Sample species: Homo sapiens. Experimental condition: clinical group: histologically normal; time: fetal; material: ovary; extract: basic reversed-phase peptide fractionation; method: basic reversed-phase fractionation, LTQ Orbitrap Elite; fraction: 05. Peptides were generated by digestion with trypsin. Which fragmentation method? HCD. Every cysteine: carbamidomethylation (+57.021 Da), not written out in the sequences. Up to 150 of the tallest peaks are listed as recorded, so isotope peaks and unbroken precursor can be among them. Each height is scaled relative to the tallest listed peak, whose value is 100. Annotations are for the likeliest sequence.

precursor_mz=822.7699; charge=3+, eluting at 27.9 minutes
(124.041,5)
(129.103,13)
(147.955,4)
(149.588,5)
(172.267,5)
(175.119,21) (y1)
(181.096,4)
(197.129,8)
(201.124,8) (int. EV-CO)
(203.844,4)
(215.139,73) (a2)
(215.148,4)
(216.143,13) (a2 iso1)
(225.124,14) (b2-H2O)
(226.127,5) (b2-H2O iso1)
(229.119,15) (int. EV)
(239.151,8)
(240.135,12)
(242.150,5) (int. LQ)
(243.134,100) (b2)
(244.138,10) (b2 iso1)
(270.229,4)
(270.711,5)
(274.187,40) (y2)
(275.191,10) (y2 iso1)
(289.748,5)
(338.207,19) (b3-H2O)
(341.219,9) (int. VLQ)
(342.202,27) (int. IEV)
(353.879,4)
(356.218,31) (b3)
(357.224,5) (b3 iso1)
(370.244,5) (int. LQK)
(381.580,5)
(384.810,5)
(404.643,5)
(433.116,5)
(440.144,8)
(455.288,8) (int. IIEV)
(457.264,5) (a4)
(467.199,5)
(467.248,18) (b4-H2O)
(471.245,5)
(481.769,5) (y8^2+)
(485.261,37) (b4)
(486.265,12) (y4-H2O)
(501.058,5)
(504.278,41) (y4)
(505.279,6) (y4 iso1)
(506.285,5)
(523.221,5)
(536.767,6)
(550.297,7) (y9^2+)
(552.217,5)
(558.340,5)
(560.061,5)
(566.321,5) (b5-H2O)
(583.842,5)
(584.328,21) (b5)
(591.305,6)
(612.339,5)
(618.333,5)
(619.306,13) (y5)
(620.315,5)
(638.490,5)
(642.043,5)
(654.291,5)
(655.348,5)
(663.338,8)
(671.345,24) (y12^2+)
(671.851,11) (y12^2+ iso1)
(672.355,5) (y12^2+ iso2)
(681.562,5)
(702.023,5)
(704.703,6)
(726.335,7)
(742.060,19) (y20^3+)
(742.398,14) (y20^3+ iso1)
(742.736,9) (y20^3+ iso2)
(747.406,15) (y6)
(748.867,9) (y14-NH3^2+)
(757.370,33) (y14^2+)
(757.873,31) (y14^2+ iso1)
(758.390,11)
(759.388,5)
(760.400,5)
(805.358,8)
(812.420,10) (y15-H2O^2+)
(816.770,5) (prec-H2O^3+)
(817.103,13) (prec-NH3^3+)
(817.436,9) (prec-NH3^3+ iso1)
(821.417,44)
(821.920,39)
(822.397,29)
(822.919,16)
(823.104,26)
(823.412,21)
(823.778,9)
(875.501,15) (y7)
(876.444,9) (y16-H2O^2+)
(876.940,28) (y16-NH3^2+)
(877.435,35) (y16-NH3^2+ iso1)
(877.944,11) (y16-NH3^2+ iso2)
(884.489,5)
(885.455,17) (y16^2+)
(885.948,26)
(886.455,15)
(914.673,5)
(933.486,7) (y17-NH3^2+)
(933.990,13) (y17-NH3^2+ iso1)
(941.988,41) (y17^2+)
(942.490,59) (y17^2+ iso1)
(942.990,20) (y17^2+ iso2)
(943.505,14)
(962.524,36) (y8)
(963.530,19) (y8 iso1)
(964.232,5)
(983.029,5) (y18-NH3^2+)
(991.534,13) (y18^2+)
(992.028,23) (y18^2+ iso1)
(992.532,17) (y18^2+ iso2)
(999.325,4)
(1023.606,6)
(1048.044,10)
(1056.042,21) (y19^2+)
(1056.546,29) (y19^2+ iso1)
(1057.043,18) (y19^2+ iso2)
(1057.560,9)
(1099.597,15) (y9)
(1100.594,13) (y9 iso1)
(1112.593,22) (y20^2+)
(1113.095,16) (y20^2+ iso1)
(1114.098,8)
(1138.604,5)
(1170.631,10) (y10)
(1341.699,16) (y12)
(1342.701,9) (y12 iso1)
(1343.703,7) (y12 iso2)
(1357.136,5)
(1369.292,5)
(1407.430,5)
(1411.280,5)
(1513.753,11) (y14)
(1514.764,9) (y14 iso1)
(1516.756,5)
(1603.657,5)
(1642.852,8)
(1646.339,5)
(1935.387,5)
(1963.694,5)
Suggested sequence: EIIEVLQKGDGNAHSKKDTEVR
Estimated confidence: 0.99
PTMs: none; Chemical formula: C104H176N32O37; Bond coverage: 16 of 21; Protein: Pumilio homolog 3 (PUM3, Q15397); Protein positions: 457-478; Organism: Homo sapiens; Residues whose order the peaks leave open: E1-I2, Q7-K8, G9-D10, G11-N12, T19-E20